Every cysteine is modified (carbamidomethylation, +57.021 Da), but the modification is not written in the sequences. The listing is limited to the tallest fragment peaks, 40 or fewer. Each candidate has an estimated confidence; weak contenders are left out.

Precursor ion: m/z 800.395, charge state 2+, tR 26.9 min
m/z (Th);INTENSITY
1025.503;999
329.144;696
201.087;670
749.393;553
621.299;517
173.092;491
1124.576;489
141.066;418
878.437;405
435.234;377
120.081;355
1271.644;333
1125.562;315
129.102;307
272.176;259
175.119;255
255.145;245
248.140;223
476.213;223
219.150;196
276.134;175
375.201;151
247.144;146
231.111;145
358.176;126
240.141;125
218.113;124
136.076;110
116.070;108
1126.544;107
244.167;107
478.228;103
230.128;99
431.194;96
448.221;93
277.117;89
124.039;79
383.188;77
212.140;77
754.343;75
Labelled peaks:
  175.12 y1+ +R
  435.23 y3+ +YP
  621.30 y5+ +GE
  749.39 y6+ +K
  375.20 y6++
  878.44 y7+ +E
  1025.50 y8+ +F
  1124.58 y9+ +V
  1271.64 y10+ +F
  201.09 b2+ +GE[Methyl]
  329.14 b3+ +Q
  476.21 b4+ +F
  255.15 y2-NH3+
  173.09 a2+
  448.22 a4+
  219.15 FV-CO internal
  247.14 FV internal
  248.14 QF-CO internal
  276.13 QF internal
  277.12 FE internal
  478.23 KGEY internal
  120.08 imm. F
  136.08 imm. Y
Candidate peptides:
- GE[Methyl]QFVFEKGEYPR 0.90
Modifications: methylation on E2
Elemental formula: C74H106N18O22
Monoisotopic mass: 1598.7729 Da
Matched intensity: 75%
Bonds covered: 9 of 12
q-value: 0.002
From protein: Beta-crystallin B2 (Crybb2, P62696)
Position in protein: 69-81
Taxon: Mus musculus
Precursor neutral mass: 1598.775 Da

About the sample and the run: Biological source: Mus musculus. The digest was prepared with trypsin. Spectra were recorded on LTQ Orbitrap Velos using HCD fragmentation.